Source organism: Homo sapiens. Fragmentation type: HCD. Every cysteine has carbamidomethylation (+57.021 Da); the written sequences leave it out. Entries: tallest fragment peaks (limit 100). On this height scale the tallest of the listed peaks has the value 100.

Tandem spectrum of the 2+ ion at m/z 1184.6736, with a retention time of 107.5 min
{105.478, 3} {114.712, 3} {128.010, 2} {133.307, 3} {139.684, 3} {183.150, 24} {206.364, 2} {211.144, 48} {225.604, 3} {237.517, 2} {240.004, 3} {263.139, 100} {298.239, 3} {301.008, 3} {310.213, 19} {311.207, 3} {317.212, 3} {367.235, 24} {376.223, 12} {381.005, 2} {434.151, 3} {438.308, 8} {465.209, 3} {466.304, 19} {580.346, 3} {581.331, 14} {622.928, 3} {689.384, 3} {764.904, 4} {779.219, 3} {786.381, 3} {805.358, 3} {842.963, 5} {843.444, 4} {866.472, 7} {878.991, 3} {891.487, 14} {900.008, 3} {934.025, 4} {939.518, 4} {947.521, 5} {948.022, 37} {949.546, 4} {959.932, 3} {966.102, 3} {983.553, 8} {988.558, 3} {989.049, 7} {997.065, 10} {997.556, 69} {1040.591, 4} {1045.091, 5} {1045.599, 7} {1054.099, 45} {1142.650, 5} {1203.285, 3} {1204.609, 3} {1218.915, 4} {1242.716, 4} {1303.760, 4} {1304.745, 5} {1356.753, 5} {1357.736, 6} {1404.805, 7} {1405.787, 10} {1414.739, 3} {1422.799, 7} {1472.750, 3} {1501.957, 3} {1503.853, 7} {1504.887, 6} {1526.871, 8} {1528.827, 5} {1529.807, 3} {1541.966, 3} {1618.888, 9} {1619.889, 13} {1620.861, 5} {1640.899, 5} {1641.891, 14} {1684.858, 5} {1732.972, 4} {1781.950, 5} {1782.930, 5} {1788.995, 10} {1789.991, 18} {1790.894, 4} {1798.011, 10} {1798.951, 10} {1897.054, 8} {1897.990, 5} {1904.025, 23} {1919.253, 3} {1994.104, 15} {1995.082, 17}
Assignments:
263.139 → y(2) +PF
376.223 → y(3) +I
947.521 → y(8)
1503.853 → y(13)
1618.888 → y(14) +D
1788.995 → y(16) +GL
211.144 → b(2) +PL
310.213 → b(3) +V
367.235 → b(4) +G
466.304 → b(5) +V
580.346 → b(6) +N
997.065 → b(19)^2
1045.091 → b(20)-NH3^2
183.150 → a(2)
438.308 → a(5)
1045.599 → b(20)-NH3^2 iso1
1619.889 → y(14) iso1
1789.991 → y(16) iso1
Leading candidate: PLVGVNGLDVTSLRPFDLVIPF
Est. probability: 0.90
Competing matches: n/a
Molecular formula: C112H178N26O30
Monoisotopic mass: 2367.3202 Da
Precursor error: +5.2 ppm
Cleavages seen: 10 of 21
Protein: Filamin-A (FLNA, P21333)
Position in protein: 1776-1797
Taxon: Homo sapiens
Precursor neutral mass: 2367.333 Da
Order taken from the database: P1-L2, G7-L8, V10-R14, P15-V19, P21-F22